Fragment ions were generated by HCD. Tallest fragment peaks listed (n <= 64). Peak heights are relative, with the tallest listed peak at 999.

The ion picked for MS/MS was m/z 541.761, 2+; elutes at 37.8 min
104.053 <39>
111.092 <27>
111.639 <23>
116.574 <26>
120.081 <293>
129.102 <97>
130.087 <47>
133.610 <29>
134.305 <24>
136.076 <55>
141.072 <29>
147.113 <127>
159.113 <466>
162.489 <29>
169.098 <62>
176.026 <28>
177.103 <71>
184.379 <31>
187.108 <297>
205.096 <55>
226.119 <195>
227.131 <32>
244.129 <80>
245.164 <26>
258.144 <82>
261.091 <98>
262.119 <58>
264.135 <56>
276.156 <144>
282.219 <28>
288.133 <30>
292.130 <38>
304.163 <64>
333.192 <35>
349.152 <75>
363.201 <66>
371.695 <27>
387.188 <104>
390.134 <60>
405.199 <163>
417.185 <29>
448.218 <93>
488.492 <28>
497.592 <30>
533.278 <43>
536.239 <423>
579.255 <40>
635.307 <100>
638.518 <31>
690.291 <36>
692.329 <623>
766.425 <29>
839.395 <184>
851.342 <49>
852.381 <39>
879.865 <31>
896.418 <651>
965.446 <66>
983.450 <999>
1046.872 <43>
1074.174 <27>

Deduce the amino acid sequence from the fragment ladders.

Precursor m/z 541.761 at 2+ works out to 1081.507 Da neutral mass.

y ions, from the C-terminus, starting at water plus a proton (19.018):
y1 147.113: +128.095 = K
y2 276.156: +129.043 = E
y3 405.199: +129.043 = E
y4 536.239: +131.040 = M
y5 635.307: +99.068 = V
y6 692.329: +57.022 = G
y7 839.395: +147.066 = F
y8 896.418: +57.023 = G
y9 983.450: +87.032 = S
From the final y ion to the whole peptide (MH+): 99.06 = V

b ladder, read from the N-terminal end, beginning with a proton (1.007):
b2 187.108: +186.101 = a gap that may be S + V (this step gives no order)
b3 244.129: +57.021 = G
b5 448.218: +204.089 = a gap that may be F + G (this step gives no order)

VSGFGVMEEK, calculated mass 1081.511 Da, is the peptide that was matched.

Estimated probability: 0.99
Ion assignments: imm(M) = 104.053 | imm(F) = 120.081 | y(1)-18 = 129.102 | y(1)-17 = 130.087 | y(1) = 147.113 | a(2) = 159.113 | b(2)-18 = 169.098 | int. GF-28 = 177.103 | b(2) = 187.108 | int. GF = 205.096 | b(3)-18 = 226.119 | b(3) = 244.129 | y(2)-18 = 258.144 | int. ME = 261.091 | int. GFG = 262.119 | y(2) = 276.156 | int. SGF = 292.130 | int. FGV = 304.163 | int. SGFG = 349.152 | y(3)-18 = 387.188 | int. MEE = 390.134 | y(3) = 405.199 | b(5) = 448.218 | y(4) = 536.239 | y(5) = 635.307 | y(6) = 692.329 | y(7) = 839.395 | y(8) = 896.418 | y(9)-18 = 965.446 | y(9) = 983.450